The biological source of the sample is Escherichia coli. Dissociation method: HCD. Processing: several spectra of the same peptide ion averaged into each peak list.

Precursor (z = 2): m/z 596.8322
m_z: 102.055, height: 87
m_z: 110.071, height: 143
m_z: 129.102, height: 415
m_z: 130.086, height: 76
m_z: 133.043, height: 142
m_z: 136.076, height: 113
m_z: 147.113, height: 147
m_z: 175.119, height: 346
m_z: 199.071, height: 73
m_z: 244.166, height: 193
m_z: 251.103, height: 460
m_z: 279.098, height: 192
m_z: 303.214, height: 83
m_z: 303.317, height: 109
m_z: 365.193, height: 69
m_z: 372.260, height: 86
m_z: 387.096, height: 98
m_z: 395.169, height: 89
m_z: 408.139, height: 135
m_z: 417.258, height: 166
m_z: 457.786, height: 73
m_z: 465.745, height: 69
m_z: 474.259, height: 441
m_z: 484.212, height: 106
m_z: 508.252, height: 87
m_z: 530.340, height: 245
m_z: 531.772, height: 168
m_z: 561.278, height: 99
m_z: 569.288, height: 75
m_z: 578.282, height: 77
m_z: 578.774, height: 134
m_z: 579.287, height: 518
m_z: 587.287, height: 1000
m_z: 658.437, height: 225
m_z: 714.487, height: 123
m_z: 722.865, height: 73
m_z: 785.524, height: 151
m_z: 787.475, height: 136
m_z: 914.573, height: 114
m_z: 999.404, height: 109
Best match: DYEATLKKPK
Posterior probability: 99%
Lower-ranked matches: none close
Mods: none
Chemical formula: C54H89N13O17
Calculated mass: 1191.6499 Da
Cleavages seen: 6 of 9
Peak annotations: 147.113 y1, 244.166 y2, 372.260 y3, 714.487 y6, 785.524 y7, 914.573 y8, 457.786 y8²⁺, 279.098 b2, 408.139 b3, 129.102 y1-H2O, 130.086 y1-NH3, 251.103 a2, 102.055 immonium E, 136.076 immonium Y